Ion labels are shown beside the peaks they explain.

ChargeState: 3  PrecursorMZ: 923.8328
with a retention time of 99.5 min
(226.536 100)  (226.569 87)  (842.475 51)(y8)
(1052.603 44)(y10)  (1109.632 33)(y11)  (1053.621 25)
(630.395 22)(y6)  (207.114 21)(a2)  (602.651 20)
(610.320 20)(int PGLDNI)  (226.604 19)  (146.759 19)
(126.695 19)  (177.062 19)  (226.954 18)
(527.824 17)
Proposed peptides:
* SFQPGLDNIIFVVETGPLPDLALGTR: low, 60%
Measured neutral mass: 2768.477 Da

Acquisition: Digest: trypsin. Spectra from Orbitrap Exploris 480.